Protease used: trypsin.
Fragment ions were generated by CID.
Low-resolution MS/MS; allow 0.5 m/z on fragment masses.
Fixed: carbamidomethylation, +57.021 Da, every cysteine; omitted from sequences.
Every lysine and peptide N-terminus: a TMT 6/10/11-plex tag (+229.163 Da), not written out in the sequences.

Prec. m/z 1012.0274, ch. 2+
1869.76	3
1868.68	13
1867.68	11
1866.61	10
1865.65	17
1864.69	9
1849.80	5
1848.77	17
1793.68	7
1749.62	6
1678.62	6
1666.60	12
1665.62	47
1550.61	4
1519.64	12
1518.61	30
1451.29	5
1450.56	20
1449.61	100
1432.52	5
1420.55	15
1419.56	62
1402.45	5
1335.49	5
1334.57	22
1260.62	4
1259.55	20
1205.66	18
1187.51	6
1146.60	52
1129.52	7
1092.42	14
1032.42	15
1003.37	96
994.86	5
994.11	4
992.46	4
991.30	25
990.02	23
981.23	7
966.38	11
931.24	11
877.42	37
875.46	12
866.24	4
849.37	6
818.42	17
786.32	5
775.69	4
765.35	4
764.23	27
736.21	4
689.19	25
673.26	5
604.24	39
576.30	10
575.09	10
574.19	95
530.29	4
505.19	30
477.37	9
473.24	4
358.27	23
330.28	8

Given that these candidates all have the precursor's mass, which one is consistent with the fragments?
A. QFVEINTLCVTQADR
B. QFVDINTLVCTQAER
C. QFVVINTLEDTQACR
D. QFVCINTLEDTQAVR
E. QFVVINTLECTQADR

D

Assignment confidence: 99%
Fragment assignments: b1 358.27; y4 473.24; b2 505.19; y5 574.19; y5 iso1 575.09; b3 604.24; y6 689.19; a4 736.21; b4 764.23; b4 iso1 765.35; y7 818.42; a5 849.37; b5 877.42; y8 931.24; b6 991.30; b6 iso1 992.46; parent-H2O^2+ 1003.37; y9 1032.42; b7 1092.42; y10-NH3 1129.52; y10 1146.60; b8-H2O 1187.51; b8 1205.66; y11 1259.55; y11 iso1 1260.62; b9 1334.57; b9 iso1 1335.49; y12-NH3 1402.45; y12 1419.56; y12 iso1 1420.55; b10-NH3 1432.52; b10 1449.61; b10 iso1 1450.56; y13 1518.61; y13 iso1 1519.64; b11 1550.61; y14 1665.62; y14 iso1 1666.60; b12 1678.62; b13 1749.62; b14 1848.77; b14 iso1 1849.80